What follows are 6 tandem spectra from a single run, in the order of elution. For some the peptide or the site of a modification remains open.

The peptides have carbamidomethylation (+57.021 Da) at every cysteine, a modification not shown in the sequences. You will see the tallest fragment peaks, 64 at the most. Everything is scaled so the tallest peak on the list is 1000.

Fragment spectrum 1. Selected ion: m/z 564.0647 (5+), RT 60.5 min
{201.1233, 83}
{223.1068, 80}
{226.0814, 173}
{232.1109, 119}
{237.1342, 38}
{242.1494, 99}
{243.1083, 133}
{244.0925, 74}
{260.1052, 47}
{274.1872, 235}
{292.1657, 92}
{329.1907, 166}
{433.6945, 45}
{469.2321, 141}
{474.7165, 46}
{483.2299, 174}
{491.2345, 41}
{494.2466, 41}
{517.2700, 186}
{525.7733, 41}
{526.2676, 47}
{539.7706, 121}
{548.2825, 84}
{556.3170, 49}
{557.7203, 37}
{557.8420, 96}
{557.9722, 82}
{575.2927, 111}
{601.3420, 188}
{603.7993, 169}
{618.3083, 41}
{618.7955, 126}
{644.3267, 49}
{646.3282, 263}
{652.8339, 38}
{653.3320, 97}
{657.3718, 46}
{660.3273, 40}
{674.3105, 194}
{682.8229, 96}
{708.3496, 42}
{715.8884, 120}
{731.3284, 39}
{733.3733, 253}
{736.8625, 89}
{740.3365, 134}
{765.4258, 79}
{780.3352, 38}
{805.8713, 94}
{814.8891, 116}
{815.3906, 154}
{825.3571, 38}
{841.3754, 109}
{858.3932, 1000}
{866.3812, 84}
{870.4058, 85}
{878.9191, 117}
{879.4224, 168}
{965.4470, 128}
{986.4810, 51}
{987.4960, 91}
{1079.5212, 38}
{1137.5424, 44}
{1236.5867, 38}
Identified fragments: 274.1872 is y2, 517.2700 is y4, 858.3932 is y7, 986.4810 is y8, 1236.5867 is y10, 618.7955 is y10^2, 682.8229 is y11^2, 740.3365 is y12^2, 866.3812 is b7, 433.6945 is b7^2, 965.4470 is b8, 483.2299 is b8^2, 539.7706 is b9^2, 603.7993 is b10^2, 841.3754 is y7-NH3, 674.3105 is y11-NH3^2, 731.3284 is y12-H2O^2, 526.2676 is b5-NH3, 474.7165 is b8-NH3^2, 232.1109 is int CV-CO, 242.1494 is int LQ, 244.0925 is int DQ, 260.1052 is int CV, 292.1657 is int YK
Best match: KKN[+0.9840]GNYCVLQMDQSYKPDENEVR
Reliability: good, 85%
Also possible: KKNGN[+0.9840]YCVLQMDQSYKPDENEVR, speculative, 15%
Precursor error: -1.2 ppm

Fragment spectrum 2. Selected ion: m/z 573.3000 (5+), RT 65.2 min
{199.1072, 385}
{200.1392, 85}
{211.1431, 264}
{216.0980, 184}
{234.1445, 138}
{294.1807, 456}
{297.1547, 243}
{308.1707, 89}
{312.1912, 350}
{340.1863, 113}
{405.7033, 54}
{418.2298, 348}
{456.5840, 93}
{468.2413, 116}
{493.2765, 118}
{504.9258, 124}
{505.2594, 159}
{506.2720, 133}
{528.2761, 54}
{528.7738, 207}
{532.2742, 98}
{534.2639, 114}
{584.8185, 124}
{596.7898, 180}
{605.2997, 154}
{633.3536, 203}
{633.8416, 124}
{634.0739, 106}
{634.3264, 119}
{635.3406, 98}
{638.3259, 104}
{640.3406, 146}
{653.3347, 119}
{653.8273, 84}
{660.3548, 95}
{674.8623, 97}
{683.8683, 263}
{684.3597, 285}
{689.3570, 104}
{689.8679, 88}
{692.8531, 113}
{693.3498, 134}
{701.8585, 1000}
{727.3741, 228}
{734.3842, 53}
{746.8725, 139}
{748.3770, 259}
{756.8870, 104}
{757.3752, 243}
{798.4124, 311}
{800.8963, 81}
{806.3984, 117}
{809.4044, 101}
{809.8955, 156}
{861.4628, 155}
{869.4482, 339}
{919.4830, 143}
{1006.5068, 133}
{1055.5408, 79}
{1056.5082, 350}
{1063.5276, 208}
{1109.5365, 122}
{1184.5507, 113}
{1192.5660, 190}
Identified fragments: 234.1445 is y2, 418.2298 is y4, 633.3536 is y6, 748.3770 is y7, 861.4628 is y8, 1055.5408 is y10, 528.2761 is y10^2, 584.8185 is y11^2, 635.3406 is y12^2, 683.8683 is y13^2, 199.1072 is b2, 312.1912 is b3, 674.8623 is y13-H2O^2, 294.1807 is b3-H2O, 308.1707 is int LGH, 506.2720 is int PTLGH, 528.7738 is y10^2 isotope
Best match: TPLPTLNERDTEQPTLGHLDSKPSSK picked at isotope +1
Reliability: good, 90%

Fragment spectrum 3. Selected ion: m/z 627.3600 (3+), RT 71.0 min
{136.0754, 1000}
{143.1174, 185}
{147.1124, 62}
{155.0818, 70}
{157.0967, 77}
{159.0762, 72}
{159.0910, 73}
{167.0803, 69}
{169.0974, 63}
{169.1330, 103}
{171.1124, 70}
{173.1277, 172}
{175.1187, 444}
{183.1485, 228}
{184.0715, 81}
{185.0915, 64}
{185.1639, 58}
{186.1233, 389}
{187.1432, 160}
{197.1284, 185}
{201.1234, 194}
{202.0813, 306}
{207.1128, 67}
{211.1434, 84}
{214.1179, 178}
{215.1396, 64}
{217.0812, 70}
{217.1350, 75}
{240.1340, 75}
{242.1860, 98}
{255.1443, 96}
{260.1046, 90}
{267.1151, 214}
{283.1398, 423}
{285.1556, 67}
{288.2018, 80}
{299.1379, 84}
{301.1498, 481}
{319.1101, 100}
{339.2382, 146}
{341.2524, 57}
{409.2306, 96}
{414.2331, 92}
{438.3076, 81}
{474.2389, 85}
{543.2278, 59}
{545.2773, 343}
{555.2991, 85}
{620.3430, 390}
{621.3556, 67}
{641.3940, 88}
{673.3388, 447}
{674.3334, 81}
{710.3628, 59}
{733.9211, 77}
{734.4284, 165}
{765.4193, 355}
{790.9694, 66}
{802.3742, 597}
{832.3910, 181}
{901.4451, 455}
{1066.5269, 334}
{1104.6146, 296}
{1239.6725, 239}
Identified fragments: 175.1187 is y1, 474.2389 is y4, 545.2773 is y5, 673.3388 is y6, 802.3742 is y7, 901.4451 is y8, 1239.6725 is y11, 620.3430 is y11^2, 733.9211 is y13^2, 202.0813 is b2, 301.1498 is b3, 414.2331 is b4, 641.3940 is b6, 184.0715 is b2-H2O, 283.1398 is b3-H2O, 621.3556 is prec-H2O^3, 169.1330 is int VP-CO, 173.1277 is int TV-CO, 183.1485 is int PL-CO, 197.1284 is int VP, 201.1234 is int TV, 211.1434 is int PL, 242.1860 is int IK, 339.2382 is int PLK, 341.2524 is int VIK, 438.3076 is int IKVP
Best match: [+43.0058]-GTVIKVPLKVEQANNAR
Reliability: firm, 99%
Precursor error: -3.1 ppm

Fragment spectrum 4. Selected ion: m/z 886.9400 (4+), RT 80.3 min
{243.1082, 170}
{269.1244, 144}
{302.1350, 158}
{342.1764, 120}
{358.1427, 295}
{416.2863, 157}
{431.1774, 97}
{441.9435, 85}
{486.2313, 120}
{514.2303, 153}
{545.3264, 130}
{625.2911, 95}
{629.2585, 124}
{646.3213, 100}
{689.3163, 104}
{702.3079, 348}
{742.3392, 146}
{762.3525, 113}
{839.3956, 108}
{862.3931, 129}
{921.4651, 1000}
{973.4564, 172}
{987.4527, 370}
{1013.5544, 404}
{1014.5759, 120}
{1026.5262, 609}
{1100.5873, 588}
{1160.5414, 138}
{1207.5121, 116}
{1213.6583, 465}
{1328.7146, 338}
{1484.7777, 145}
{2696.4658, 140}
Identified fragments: 416.2863 is y4, 545.3264 is y5, 1013.5544 is y9, 1100.5873 is y10, 1213.6583 is y11, 1328.7146 is y12, 1484.7777 is y14, 921.4651 is y17^2, 1026.5262 is y19^2, 302.1350 is b3, 431.1774 is b4, 862.3931 is b8, 702.3079 is b14-H2O^2, 358.1427 is int PME, 514.2303 is int PMEGV, 629.2585 is int PMEGVD
Best match: TAEEMKATESGAQSAPLPMEGVDISPKQDEGVLK picked at isotope +1
Reliability: good, 90%

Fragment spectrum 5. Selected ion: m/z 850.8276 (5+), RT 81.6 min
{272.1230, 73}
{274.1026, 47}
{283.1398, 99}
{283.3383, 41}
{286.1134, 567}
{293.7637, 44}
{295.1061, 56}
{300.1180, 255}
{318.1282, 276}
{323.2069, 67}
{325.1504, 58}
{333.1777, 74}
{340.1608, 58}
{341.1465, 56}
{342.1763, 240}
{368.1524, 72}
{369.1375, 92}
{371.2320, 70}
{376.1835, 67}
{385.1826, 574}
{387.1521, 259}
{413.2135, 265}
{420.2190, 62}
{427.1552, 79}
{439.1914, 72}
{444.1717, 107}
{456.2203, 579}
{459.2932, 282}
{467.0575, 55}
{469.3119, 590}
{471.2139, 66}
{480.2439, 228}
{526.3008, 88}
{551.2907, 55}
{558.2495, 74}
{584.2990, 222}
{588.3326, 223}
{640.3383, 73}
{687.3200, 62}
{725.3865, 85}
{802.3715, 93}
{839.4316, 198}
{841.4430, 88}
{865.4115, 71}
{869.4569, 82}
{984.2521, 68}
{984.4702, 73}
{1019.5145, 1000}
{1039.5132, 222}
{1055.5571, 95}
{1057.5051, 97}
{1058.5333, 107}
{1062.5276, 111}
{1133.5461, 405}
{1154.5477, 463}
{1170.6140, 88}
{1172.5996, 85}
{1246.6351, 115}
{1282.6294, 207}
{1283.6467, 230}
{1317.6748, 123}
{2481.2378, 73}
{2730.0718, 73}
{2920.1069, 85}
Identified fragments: 459.2932 is y4, 588.3326 is y5, 725.3865 is y6, 839.4316 is y7, 420.2190 is y7^2, 1039.5132 is y9, 1154.5477 is y10, 1282.6294 is y11, 869.4569 is y22^3, 318.1282 is b3, 1057.5051 is b10, 1170.6140 is b11, 371.2320 is y3-NH3, 300.1180 is b3-H2O, 387.1521 is b4-H2O, 444.1717 is b5-H2O, 456.2203 is b9-NH3^2, 283.1398 is int GPQ
Best match: SETSGPQIKELTDEEAERLQLEIDQKKDAENHEAQLK
Reliability: good, 90%
Precursor error: +0.7 ppm

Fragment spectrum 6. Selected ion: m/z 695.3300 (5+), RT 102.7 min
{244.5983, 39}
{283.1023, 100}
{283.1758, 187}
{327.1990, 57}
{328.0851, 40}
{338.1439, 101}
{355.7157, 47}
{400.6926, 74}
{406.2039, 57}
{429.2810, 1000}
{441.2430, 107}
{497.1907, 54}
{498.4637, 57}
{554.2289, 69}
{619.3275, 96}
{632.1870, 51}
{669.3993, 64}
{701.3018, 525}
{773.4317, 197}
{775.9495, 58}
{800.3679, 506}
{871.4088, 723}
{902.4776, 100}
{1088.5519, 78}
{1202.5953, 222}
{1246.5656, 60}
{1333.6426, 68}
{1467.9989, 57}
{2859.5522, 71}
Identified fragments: 429.2810 is y4, 773.4317 is y7, 902.4776 is y8, 1088.5519 is y9, 1202.5953 is y10, 1333.6426 is y11, 554.2289 is b5, 701.3018 is b6, 800.3679 is b7, 400.6926 is b7^2, 871.4088 is b8, 283.1758 is int PGK, 327.1990 is int PTK
Best match: DHPFGFVAVPTKN[+0.9840]PDGTMNLMNWECAIPGKK
Reliability: tentative, 40%
Also possible: DHPFGFVAVPTKNPDGTMN[+0.9840]LMNWECAIPGKK, speculative, 35%; DHPFGFVAVPTKNPDGTMNLMNWECAIPGKK picked at isotope +1, speculative, 15%

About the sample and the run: Taxon: Homo sapiens. Sample details: material: cultured cells; fraction: HILIC fraction 13. Proteolytic enzyme: trypsin. The spectra were recorded with HCD fragmentation.